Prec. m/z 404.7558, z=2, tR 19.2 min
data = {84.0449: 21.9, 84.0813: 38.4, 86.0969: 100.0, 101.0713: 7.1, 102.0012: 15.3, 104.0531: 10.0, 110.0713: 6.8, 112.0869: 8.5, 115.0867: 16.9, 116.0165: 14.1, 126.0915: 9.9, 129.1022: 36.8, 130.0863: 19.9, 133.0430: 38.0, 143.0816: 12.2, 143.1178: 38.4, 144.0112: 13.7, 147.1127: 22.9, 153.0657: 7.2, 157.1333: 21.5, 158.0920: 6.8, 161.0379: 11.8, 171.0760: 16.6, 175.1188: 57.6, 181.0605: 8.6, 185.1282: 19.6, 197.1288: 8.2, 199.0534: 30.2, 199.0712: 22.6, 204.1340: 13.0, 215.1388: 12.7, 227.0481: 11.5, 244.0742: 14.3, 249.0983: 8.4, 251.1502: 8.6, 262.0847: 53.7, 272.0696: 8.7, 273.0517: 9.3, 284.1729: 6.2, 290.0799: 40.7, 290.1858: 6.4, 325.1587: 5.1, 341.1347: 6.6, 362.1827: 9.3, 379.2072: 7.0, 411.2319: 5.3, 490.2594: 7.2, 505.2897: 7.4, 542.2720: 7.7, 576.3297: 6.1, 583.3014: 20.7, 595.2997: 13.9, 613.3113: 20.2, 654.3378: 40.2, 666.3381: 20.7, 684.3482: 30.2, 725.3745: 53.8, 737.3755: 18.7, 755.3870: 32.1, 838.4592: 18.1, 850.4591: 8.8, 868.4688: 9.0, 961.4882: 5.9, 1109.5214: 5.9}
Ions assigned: y1 147.1127, y1-H2O 129.1022, y1-NH3 130.0863, a2 143.1178, Q-NH3 immonium 84.0449, K-NH3 immonium 84.0813, L/I immonium 86.0969, Q immonium 101.0713, H immonium 110.0713
Plausible peptides: {"GLQHLIK": "60%"}

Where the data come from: The sample comes from Priestia megaterium NBRC 15308 = ATCC 14581. Enzymatic digestion was performed using trypsin. For these measurements the instrument was Q Exactive.